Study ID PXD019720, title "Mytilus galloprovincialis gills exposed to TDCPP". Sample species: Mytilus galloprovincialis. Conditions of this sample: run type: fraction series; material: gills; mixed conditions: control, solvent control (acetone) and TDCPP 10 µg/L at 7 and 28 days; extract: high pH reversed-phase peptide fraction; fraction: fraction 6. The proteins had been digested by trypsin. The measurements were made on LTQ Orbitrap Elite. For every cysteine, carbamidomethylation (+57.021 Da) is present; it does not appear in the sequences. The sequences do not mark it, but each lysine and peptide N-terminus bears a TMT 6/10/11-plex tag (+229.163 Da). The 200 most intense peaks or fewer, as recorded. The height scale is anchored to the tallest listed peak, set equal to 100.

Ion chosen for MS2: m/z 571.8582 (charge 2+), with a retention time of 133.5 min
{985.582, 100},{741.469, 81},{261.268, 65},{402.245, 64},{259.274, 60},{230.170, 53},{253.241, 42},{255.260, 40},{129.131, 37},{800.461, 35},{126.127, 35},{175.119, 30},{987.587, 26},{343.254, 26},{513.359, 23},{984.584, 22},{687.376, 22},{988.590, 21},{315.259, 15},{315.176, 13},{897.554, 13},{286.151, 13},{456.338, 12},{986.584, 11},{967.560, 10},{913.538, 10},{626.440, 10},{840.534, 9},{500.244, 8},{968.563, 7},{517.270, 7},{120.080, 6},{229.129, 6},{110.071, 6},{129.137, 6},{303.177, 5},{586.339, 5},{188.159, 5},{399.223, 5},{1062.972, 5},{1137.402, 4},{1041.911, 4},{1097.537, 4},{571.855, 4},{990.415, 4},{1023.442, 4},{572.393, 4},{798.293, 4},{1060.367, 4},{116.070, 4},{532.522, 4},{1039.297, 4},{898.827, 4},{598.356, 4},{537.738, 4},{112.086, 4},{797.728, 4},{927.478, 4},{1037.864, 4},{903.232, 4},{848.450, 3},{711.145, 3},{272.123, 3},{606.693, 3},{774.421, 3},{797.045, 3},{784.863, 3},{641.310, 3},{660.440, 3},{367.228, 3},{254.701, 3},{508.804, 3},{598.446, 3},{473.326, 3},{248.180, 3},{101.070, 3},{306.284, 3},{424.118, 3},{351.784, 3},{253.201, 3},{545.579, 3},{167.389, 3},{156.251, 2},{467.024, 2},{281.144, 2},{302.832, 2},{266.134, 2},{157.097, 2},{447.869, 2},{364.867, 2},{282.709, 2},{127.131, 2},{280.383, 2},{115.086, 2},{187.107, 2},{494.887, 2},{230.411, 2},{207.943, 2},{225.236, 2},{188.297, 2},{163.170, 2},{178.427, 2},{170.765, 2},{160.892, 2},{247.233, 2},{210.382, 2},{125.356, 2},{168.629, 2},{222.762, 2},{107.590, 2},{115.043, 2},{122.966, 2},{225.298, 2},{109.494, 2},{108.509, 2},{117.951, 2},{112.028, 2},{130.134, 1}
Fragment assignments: y1+ +R = 175.119; y3+ +GA = 303.177; y4+ +V = 402.245; y5+ +D = 517.270; y7+ +GI = 687.376; y8+ +L = 800.461; b1+ +L = 343.254; b2+ +L = 456.338; b3+ +G = 513.359; b4+ +I = 626.440; b5+ +D = 741.469; b6+ +V = 840.534; b7+ +G = 897.554; y2-NH3+ = 229.129; y3-NH3+ = 286.151; y5-NH3+ = 500.244; a1+ = 315.259; a4+ = 598.446; parent++ = 571.855; internal-DVG = 272.123; internal-LGID = 399.223; immonium R-NH3 = 112.086; intact tag = 230.170; reporter = 126.127; reporter = 127.131; reporter = 129.131; reporter = 129.137; reporter = 130.134
Peptide call: LLGIDVGAR [almost certain]
Modified residues: only the fixed ones; Formula: C48[13C]4H92N13[15N]O14; Calculated mass: 1141.7022 Da; Precursor mass error: -0.3 ppm; Bond coverage: 8 of 8; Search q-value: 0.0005; Source protein: RING-type E3 ubiquitin transferase (MGAL_10B063918, A0A8B6CCB1); Position in protein: 601-609; Measured neutral mass: 1141.702 Da; Order not fixed by the main ion series: none